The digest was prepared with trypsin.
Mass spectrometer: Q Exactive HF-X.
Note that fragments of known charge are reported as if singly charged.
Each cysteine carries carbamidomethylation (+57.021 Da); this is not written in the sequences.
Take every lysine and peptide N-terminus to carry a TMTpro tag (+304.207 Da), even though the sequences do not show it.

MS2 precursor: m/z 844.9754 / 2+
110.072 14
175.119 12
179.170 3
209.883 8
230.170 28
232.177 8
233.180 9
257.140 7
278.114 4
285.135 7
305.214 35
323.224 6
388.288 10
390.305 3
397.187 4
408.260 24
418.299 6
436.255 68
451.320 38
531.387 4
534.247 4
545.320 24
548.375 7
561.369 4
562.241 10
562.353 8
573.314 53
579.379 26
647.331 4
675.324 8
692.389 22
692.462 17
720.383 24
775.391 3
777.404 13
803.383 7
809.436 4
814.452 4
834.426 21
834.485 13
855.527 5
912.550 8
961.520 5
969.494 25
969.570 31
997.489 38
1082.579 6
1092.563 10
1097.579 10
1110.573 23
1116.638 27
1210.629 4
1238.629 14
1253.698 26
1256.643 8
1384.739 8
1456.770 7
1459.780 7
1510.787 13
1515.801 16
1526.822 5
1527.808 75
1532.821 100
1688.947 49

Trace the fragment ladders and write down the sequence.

With m/z 844.9754 and charge 2+, the precursor has a neutral mass of 1687.936 Da.

y ladder (C-terminus first), start = water + proton (19.018):
y1 451.320: +432.302 = K(+304.21)
y2 579.379: +128.059 = Q
y3 692.462: +113.083 = L/I
y4 855.527: +163.065 = Y
y5 912.550: +57.023 = G
y6 969.570: +57.020 = G
y7 1116.638: +147.068 = F
y8 1253.698: +137.060 = H
How far from the last y ion to MH+? 435.25 = M with the terminal +304.21

Reading the b ions from the N-terminus, with a proton (1.007) as the start:
b1 436.255: +435.248 = M with the terminal +304.21
b2 573.314: +137.059 = H
b3 720.383: +147.069 = F
b4 777.404: +57.021 = G
b5 834.426: +57.022 = G
b6 997.489: +163.063 = Y
b7 1110.573: +113.084 = L/I
b8 1238.629: +128.056 = Q
Gap between the last b ion and the whole peptide (MH+, less water): 432.30 = K(+304.21)

The peptide in the match is MHFGGYIQK, at 1687.937 Da by calculation. The ladders do not distinguish L from I.

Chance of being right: 0.99
Fragment ions: {"y1": 451.320, "y2": 579.379, "y3": 692.462, "y4": 855.527, "y5": 912.550, "y6": 969.570, "y7": 1116.638, "y8": 1253.698, "b1": 436.255, "b2": 573.314, "b3": 720.383, "b4": 777.404, "b5": 834.426, "b6": 997.489, "b7": 1110.573, "b8": 1238.629, "y2-H2O": 561.369, "y2-NH3": 562.353, "b7-H2O": 1092.563, "a1": 408.260, "a2": 545.320, "a3": 692.389, "a6": 969.494, "a7": 1082.579, "prec": 1688.947, "internal HF-CO": 257.140, "internal GGY": 278.114, "internal HF": 285.135, "H immonium": 110.072, "whole tag": 305.214}